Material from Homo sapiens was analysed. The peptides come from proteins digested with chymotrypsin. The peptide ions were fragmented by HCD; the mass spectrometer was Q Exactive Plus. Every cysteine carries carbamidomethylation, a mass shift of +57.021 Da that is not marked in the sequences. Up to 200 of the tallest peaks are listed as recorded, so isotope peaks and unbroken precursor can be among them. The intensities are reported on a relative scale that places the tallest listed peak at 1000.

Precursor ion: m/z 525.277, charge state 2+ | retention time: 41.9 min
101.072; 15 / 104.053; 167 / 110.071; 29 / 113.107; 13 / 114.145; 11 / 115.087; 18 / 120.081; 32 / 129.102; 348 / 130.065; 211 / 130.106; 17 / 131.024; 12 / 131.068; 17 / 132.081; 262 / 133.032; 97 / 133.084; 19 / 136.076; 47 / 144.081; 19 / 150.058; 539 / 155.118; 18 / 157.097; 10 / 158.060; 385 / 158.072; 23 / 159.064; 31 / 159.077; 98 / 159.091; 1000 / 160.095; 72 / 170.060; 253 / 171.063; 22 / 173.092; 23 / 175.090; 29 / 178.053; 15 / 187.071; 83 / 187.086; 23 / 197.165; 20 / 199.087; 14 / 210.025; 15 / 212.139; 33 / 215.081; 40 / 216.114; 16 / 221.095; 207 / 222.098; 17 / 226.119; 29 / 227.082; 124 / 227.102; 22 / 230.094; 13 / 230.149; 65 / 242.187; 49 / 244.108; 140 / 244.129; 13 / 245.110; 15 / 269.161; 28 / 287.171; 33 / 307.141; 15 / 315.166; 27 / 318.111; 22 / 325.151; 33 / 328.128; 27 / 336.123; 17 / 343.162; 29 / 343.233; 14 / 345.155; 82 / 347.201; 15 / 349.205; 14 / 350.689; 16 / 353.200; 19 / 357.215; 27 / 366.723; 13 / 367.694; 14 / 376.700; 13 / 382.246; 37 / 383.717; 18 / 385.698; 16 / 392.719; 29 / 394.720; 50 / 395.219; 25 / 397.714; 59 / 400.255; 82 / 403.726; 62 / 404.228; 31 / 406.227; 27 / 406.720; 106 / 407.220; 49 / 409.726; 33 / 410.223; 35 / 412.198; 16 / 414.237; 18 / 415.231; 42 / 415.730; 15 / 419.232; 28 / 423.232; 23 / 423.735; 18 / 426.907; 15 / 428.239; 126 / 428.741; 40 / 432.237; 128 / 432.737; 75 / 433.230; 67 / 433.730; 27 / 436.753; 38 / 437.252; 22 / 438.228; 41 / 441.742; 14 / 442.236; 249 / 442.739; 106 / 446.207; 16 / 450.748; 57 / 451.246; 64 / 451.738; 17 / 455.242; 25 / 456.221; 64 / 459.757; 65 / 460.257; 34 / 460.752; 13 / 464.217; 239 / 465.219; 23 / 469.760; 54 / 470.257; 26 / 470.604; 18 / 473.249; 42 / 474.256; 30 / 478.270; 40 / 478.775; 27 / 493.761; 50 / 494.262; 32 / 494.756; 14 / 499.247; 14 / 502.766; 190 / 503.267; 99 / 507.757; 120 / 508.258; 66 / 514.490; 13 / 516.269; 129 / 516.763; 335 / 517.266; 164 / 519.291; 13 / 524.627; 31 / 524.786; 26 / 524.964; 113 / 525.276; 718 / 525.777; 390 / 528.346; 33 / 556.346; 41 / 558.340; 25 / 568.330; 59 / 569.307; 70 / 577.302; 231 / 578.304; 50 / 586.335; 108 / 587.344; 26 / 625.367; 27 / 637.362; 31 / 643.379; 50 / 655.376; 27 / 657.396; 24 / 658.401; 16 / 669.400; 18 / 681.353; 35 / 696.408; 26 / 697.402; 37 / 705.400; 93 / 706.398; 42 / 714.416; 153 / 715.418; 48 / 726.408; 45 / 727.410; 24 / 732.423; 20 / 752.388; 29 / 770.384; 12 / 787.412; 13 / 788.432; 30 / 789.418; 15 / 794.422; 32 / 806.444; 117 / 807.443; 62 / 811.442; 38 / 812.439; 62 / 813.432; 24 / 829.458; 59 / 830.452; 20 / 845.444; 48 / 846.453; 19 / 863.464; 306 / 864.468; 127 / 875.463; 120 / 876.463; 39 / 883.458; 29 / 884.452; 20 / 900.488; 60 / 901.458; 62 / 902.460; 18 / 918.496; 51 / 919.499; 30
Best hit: WGTKIKDAM
ID confidence: 99%
Other possibilities: n/a
Modified residues: none; Chemical formula: C47H76N12O13S; Intensity explained: 59%; Bond coverage: 8 of 8; Source protein: Chymotrypsinogen A (P00766); Residues: 172-180; Peptide ends: one end was not made by the enzyme
Interpreted peaks: 150.058: y1, 221.095: y2, 336.123: y3, 464.217: y4, 577.302: y5, 705.400: y6, 353.200: y6^2, 806.444: y7, 403.726: y7^2, 863.464: y8, 432.237: y8^2, 244.108: b2, 345.155: b3, 473.249: b4, 586.335: b5, 829.458: b7, 415.231: b7^2, 900.488: b8, 450.748: b8^2, 318.111: y3-H2O, 446.207: y4-H2O, 788.432: y7-H2O, 789.418: y7-NH3, 394.720: y7-H2O^2, 423.232: y8-H2O^2, 455.242: b4-H2O, 456.221: b4-NH3, 568.330: b5-H2O, 569.307: b5-NH3, 697.402: b6-NH3, 349.205: b6-NH3^2, 811.442: b7-H2O, 812.439: b7-NH3, 406.227: b7-H2O^2, 406.720: b7-NH3^2, 883.458: b8-NH3, 441.742: b8-H2O^2, 442.236: b8-NH3^2, 216.114: a2, 558.340: a5, 516.269: prec-H2O^2, 516.763: prec-NH3^2, 525.276: prec^2, 159.077: internal-GT, 187.071: internal-DA, 212.139: internal-TK-H2O, 230.149: internal-TK, 242.187: internal-KI, 244.129: internal-KD, 269.161: internal-GTK-H2O, 287.171: internal-GTK, 315.166: internal-KDA, 343.233: internal-TKI, 357.215: internal-IKD, 400.255: internal-GTKI, 104.053: Imm-M, 159.091: Imm-W, 160.095: Imm-W isotope, 222.098: y2 isotope, 245.110: b2 isotope, 395.219: y7-H2O^2 isotope, 404.228: y7^2 isotope, 407.220: b7-NH3^2 isotope, 415.730: b7^2 isotope, 423.735: y8-H2O^2 isotope, 432.737: y8^2 isotope, 442.739: b8-NH3^2 isotope, 451.246: b8^2 isotope, 465.219: y4 isotope, 517.266: prec-NH3^2 isotope, 525.777: prec^2 isotope, 578.304: y5 isotope, 706.398: y6 isotope, 807.443: y7 isotope, 864.468: y8 isotope